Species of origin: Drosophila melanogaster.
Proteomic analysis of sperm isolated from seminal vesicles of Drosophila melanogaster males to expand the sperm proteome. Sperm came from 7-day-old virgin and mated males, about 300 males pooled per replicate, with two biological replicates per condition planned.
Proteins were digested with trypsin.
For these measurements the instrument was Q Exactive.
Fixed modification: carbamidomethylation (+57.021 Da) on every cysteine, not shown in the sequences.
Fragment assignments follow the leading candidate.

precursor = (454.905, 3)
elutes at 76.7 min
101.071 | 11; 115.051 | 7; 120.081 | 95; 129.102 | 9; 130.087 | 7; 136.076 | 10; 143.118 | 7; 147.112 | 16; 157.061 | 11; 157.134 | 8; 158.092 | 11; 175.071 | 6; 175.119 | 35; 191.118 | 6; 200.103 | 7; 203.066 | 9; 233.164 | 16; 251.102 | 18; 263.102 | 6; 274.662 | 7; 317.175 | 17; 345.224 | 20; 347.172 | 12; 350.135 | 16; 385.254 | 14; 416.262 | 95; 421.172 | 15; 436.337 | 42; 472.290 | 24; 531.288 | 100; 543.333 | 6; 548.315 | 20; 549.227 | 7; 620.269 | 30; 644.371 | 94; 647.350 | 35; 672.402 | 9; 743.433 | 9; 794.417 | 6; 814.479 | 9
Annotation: 175.119 = y1; 345.224 = y3; 416.262 = y4; 531.288 = y5; 644.371 = y6; 743.433 = y7; 814.479 = y8; 203.066 = b2; 350.135 = b3; 421.172 = b4; 549.227 = b5; 620.269 = b6; 158.092 = y1-NH3; 175.071 = a2; 200.103 = int AQ; 263.102 = int DF; 347.172 = int FAQ; 101.071 = imm Q; 120.081 = imm F
Rank 1: SDFAQAVIDAGLR (0.99)
Elemental formula: C59H95N17O20
Source protein: Pyruvate carboxylase (Pcb, Q0E9E2)
Residues: 127-139
Organism: Drosophila melanogaster